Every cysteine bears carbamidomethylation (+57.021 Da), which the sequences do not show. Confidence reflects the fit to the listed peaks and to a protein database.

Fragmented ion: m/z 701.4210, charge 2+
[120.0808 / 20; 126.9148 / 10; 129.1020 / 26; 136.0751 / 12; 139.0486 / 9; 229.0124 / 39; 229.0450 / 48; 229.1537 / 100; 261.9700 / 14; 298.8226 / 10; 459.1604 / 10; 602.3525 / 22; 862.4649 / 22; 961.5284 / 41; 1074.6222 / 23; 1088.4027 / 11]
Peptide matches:
1) KSSLSVPYVIVPL (strong, 90%)
Mods: none; Chemical formula: C67H112N14O18; Monoisotopic mass: 1400.8279 Da; Bonds covered: 5 of 12; Measured neutral mass: 1400.827 Da; Residues the ladder does not order: K1-V6, P7-Y8, P12-L13
Identified fragments:
[120.0808 / 20 [unknown]; 126.9148 / 10 [unknown]; 129.1020 / 26 [unknown]; 136.0751 / 12 [Y immonium]; 139.0486 / 9 [unknown]; 229.0124 / 39 [unknown]; 229.0450 / 48 [unknown]; 229.1537 / 100 [y2]; 261.9700 / 14 [unknown]; 298.8226 / 10 [unknown]; 459.1604 / 10 [unknown]; 602.3525 / 22 [b6]; 862.4649 / 22 [b8]; 961.5284 / 41 [b9]; 1074.6222 / 23 [b10]; 1088.4027 / 11 [unknown]]

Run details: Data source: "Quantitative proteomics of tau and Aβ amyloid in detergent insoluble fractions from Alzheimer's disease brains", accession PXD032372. The sample derives from Homo sapiens. Conditions of this sample: material: frontal cortex; clinical group: Alzheimer's disease. The peptides come from proteins digested with Lys-N. The peptide ions were fragmented by HCD; the mass spectrometer was Orbitrap Eclipse.